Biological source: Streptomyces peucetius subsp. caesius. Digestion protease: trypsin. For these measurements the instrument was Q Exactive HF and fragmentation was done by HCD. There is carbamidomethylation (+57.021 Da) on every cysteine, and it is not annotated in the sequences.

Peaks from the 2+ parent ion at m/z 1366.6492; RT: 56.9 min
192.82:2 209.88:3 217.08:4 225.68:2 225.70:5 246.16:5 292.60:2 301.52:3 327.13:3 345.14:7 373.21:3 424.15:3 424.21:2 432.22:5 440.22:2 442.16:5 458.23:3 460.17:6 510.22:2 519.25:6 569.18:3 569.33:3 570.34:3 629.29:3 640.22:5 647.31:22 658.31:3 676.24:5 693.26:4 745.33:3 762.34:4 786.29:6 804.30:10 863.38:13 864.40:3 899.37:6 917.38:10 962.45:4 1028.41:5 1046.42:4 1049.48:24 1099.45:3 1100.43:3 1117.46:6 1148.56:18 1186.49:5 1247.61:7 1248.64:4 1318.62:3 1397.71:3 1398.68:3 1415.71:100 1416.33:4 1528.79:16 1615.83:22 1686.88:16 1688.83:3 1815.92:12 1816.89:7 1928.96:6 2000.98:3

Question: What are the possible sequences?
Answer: DGDTASEQLEASLPAVVSVTDQSGEAR (almost certain)

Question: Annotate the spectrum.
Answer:
217.08 int(DT)
246.16 y2
345.14 int(SEQ)
432.22 y4
442.16 b5-18
458.23 int(SEQL)
460.17 b5
519.25 y5
629.29 y6-18
647.31 y6
676.24 b7
762.34 y7
786.29 b8-18
804.30 b8
863.38 y8
899.37 b9-18
917.38 b9
962.45 y9
1028.41 b10-18
1046.42 b10
1049.48 y10
1099.45 b11-18
1100.43 b11-17
1117.46 b11
1148.56 y11
1186.49 b12-18
1247.61 y12
1397.71 y14-18
1398.68 y14-17
1415.71 y14
1528.79 y15
1615.83 y16
1686.88 y17
1815.92 y18

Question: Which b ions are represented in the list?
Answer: b5, b7, b8, b9, b10 and b11.

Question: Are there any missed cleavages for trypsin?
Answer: Zero.

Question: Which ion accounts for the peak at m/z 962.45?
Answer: m/z 962.45, ion y9, the last 9 residues (VTDQSGEAR), charge 1+.

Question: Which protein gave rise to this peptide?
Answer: Electron transfer flavoprotein subunit beta (OGH68_04230, A0ABY6I383), residues 161 to 187.